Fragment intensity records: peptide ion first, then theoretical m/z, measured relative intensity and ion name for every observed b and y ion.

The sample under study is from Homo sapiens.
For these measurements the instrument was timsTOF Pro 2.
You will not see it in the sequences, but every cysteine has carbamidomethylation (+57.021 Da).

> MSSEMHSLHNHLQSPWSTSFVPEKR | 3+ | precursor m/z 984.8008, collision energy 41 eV
1212.547;768 [b21++]
1125.574;596 [y19++]
1050.558;616 [y9]
903.370;773 [b8]
899.965;828 [y15++]
858.883;298 [b15++]
790.286;1000 [b7]
766.840;565 [b13++]
702.811;621 [b12++]
667.349;995 [y11++]
646.269;935 [b11++]
628.378;313 [y5]
529.309;697 [y4]
303.214;576 [y2]

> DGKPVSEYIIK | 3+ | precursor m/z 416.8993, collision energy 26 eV
876.410;378 [b8]
752.419;329 [y6]
665.387;240 [y5]
536.344;495 [y4]
474.774;548 [y8++]
398.203;1000 [b4]
260.197;502 [y2]

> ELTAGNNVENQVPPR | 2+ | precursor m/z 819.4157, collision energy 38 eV
1166.591;661 [y10]
1042.480;351 [b10]
839.437;117 [y7]
710.394;509 [y6]
700.326;807 [b7]
472.240;1000 [b5]
468.293;719 [y4]
369.224;848 [y3]
344.182;766 [b3]
243.134;310 [b2]

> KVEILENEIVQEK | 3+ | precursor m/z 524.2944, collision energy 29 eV
955.509;300 [b8]
859.452;537 [y7]
826.467;270 [b7]
745.409;333 [y6]
712.424;382 [b6]
616.366;1000 [y5]
584.335;166 [b10++]
583.381;420 [b5]
503.282;597 [y4]
470.297;343 [b4]
404.214;322 [y3]
373.208;586 [y6++]
357.213;382 [b3]
276.155;319 [y2]
228.171;305 [b2]